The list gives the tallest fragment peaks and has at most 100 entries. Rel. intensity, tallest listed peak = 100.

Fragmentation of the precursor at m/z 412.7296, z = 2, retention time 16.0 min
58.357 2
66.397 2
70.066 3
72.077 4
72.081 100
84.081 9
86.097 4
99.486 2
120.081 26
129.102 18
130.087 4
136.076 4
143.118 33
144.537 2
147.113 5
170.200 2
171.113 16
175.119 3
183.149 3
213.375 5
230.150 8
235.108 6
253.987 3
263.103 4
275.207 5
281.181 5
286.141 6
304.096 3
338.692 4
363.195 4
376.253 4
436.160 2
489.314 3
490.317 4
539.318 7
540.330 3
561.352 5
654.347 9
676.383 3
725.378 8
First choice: VADYTKK
Chance of being right: 99%
Chemical formula: C37H61N9O12
Error: +0.8 ppm
Share of listed intensity explained: 70%
Neutral mass: 823.445 Da
Fragment ions: 72.08 imm(V); 84.08 imm(K-NH3); 129.10 y1-H2O; 130.09 y1-NH3; 136.08 imm(Y); 143.12 a2; 147.11 y1; 171.11 b2; 230.15 int(TK); 275.21 y2; 286.14 b3; 363.20 y6++; 376.25 y3; 539.32 y4; 654.35 y5; 725.38 y6

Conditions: Origin (species): Maribacter sp. MAR_2009_72. Experimental condition: strain: MAR_2009_72 (DSM 29384); material: cells; medium: HaHa_100V with 0.3 g/L casamino acids; treatment: galactose; dose: 2 g/L; time: harvest at OD600 0.25. Enzyme: trypsin. Instrument and fragmentation method: Q Exactive HF, HCD.